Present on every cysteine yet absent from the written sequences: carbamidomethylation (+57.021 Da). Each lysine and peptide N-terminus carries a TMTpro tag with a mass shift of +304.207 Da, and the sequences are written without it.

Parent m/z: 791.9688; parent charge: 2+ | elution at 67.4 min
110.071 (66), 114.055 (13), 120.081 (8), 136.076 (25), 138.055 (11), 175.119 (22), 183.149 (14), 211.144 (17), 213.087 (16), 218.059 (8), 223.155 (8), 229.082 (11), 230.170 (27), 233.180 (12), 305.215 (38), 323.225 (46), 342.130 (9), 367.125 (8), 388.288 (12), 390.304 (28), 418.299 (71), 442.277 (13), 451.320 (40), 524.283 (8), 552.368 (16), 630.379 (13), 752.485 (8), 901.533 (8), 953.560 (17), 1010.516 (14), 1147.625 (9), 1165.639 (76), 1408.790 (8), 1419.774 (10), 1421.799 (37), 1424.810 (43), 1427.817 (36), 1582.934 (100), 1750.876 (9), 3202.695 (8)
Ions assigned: y1 +K at 451.320; y2 +T at 552.368; y4 +SL at 752.485; y6 +SN at 953.560; y8 +PD at 1165.639; b1 +L at 418.299; b3 +PD at 630.379; y8-H2O at 1147.625; a1 at 390.304; parent at 1582.934; whole tag at 305.215
Peptide matches:
* LPDSNSLTK (confidence 99%)
Modifications: only the fixed ones | Chemical formula: C57[13C]14H121N13[15N]4O22 | Theoretical neutral mass: 1581.9223 Da | Error: +0.5 ppm | Intensity explained: 44% | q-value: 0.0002 | Protein: Ankyrin-3 (Ank3, O70511) | Position in protein: 1839-1847 | Residues the ladder does not order: P2-D3, S4-N5, S6-L7

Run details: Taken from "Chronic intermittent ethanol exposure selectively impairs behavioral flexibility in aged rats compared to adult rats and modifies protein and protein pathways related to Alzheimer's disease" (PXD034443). The sample was taken from Rattus norvegicus. The sample: material: hippocampus; time: young adult (8 weeks old at start); tmt mix: ethanol gavage and water gavage rats; fraction: 7. Enzyme: trypsin. MS instrument: Q Exactive HF.